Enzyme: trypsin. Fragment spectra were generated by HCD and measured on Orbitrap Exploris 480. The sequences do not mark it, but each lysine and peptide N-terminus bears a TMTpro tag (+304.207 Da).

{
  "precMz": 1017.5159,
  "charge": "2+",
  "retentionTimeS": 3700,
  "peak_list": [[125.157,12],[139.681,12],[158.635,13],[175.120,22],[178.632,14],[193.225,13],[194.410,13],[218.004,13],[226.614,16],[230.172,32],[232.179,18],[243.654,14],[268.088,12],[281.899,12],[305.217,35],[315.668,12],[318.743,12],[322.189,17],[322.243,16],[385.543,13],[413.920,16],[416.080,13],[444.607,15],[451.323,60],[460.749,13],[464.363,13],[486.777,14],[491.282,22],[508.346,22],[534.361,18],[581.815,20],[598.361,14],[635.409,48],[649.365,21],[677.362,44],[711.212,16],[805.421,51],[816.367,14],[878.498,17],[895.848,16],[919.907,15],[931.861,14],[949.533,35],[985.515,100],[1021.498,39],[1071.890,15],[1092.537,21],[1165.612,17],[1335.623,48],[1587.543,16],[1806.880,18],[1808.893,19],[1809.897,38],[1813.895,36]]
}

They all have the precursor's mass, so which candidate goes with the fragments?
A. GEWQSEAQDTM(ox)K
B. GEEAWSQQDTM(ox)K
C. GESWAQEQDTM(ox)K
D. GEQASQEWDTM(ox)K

Option A. Matches (b and y ions) = 8 for A, 5 for B, 5 for C and 4 for D.

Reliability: almost certain, 99%
Annotation:
305.22 → whole tag
451.32 → y1
491.28 → b2
534.36 → y2-CH4SO
598.36 → y2
635.41 → y3-CH4SO
649.37 → a3
677.36 → b3
805.42 → b4
878.50 → y5-CH4SO
949.53 → y6-CH4SO
985.52 → prec-CH4SO++
1021.50 → b6
1092.54 → b7
1165.61 → y8-CH4SO
1335.62 → b9